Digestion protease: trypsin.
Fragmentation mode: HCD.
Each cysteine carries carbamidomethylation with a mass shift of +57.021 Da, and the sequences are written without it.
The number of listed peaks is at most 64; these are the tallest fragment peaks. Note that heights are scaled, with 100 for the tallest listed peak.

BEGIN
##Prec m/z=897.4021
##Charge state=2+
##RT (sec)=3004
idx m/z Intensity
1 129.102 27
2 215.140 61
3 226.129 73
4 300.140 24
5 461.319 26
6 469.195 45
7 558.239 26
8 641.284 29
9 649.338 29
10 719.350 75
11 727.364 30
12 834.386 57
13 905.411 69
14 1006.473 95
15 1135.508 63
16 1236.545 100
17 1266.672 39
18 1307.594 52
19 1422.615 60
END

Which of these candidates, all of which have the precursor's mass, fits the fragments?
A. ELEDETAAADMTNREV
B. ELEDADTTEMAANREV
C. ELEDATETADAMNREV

C (ELEDATETADAMNREV).

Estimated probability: 0.99
Fragment assignments: 719.350 y6, 834.386 y7, 905.411 y8, 1006.473 y9, 1135.508 y10, 1236.545 y11, 1307.594 y12, 1422.615 y13, 558.239 b5, 469.195 b4-H2O, 641.284 b6-H2O, 215.140 a2